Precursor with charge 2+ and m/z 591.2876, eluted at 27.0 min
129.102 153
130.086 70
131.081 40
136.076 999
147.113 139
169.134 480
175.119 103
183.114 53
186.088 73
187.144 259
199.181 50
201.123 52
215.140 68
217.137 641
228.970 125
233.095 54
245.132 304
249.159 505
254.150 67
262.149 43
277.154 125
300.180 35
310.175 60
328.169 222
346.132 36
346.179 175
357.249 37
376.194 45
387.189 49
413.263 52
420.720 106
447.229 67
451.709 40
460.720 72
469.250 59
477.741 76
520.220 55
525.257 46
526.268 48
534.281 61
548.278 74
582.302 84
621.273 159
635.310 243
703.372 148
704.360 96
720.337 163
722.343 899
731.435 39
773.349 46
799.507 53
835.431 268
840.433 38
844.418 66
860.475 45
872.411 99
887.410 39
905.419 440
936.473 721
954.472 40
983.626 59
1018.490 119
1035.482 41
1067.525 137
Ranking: {"YLGQVTDEEK": 0.99}
Formula: C51H80N12O20
Precursor mass error: -0.5 ppm
Share of listed intensity explained: 31%
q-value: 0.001
Observed mass: 1180.561 Da
Peaks accounted for: 129.102 = y(1)-H2O; 130.086 = y(1)-NH3; 136.076 = Y immonium; 147.113 = y(1); 249.159 = a(2); 277.154 = b(2); 387.189 = y(3)-H2O; 520.220 = y(4); 621.273 = y(5); 720.337 = y(6); 887.410 = y(8)-H2O; 905.419 = y(8); 1018.490 = y(9); 1035.482 = b(9)

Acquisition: Proteins were proteolysed with trypsin. Peptides were fragmented with HCD and the spectra were recorded on Orbitrap Exploris 480.